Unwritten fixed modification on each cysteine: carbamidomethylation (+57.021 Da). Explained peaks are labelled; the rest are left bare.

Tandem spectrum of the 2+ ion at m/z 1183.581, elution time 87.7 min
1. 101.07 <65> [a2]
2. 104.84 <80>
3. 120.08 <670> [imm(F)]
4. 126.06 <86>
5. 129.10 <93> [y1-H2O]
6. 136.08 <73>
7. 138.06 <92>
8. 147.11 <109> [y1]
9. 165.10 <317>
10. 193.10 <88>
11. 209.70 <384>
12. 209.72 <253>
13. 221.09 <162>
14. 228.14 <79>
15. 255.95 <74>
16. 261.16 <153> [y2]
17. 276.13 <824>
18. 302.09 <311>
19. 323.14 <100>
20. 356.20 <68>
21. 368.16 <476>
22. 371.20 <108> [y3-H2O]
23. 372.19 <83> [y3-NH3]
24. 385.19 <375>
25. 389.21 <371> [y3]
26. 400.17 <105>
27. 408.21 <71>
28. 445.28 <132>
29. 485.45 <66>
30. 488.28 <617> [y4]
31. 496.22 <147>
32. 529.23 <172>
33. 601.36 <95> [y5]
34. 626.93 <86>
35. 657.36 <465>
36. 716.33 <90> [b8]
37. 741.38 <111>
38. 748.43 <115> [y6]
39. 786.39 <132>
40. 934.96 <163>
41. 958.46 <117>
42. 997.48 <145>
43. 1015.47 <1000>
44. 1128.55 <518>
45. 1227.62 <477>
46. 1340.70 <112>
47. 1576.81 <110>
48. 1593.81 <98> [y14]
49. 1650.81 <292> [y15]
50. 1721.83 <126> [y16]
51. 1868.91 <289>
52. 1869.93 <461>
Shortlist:
* GALSMANAGPNTNGSQFFIVQNK	very likely, 90%
Modified residues: none | Chemical formula: C102H160N30O33S | Calculated mass: 2365.1485 Da | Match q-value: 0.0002 | Organism: Liquorilactobacillus hordei | Measured neutral mass: 2365.147 Da | Order not fixed by the main ion series: G1-N7, P10-F17

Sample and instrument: Conditions of this sample: organism: Liquorilactobacillus hordei; strain: TMW 1.1822; material: whole culture cells; treatment: none (single culture); time: 10 hour; medium: water kefir medium. Proteins were subjected to digestion with trypsin. Acquisition: HCD on Q Exactive HF.